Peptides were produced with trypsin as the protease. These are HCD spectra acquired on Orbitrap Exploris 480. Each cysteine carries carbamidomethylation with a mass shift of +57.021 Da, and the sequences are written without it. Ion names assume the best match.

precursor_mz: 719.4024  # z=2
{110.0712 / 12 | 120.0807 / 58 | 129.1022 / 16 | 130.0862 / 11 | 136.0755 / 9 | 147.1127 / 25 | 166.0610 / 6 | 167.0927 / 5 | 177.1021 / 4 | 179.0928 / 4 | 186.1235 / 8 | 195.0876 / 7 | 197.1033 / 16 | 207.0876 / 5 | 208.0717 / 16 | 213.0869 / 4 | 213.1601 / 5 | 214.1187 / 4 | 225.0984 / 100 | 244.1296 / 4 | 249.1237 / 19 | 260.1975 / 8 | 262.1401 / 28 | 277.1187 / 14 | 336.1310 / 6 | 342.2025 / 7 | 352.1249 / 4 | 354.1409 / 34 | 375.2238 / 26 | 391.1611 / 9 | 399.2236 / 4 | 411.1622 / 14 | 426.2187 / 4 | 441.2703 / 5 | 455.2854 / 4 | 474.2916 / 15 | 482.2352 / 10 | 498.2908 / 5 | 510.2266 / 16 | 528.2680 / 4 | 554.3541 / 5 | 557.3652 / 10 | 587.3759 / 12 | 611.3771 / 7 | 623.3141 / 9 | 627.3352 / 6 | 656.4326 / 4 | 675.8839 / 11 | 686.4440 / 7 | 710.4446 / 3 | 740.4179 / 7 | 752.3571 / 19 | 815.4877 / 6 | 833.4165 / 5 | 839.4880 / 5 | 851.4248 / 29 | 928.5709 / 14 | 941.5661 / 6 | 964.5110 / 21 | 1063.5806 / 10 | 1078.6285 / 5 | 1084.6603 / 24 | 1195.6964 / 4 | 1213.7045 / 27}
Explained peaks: 147.1127 = y1+, 262.1401 = y2+, 375.2238 = y3+, 474.2916 = y4+, 587.3759 = y5+, 686.4440 = y6+, 815.4877 = y7+, 928.5709 = y8+, 1084.6603 = y10+, 1213.7045 = y11+, 675.8839 = y12++, 225.0984 = b2+, 354.1409 = b3+, 411.1622 = b4+, 510.2266 = b5+, 623.3141 = b6+, 752.3571 = b7+, 851.4248 = b8+, 426.2187 = b8++, 964.5110 = b9+, 1063.5806 = b10+, 129.1022 = y1-H2O+, 130.0862 = y1-NH3+, 244.1296 = y2-H2O+, 1195.6964 = y11-H2O+, 207.0876 = b2-H2O+, 336.1310 = b3-H2O+, 833.4165 = b8-H2O+, 197.1033 = a2+, 482.2352 = a5+, 213.1601 = int VL, 342.2025 = int VLE, 399.2236 = int EGVL, 441.2703 = int VLEV, 455.2854 = int LEVL, 110.0712 = H immonium
Candidate peptides:
  SHEGVLEVLVLDK: firm, 99%
Calculated monoisotopic mass: 1436.7875 Da; Intensity explained: 70%; Order not fixed by the main ion series: none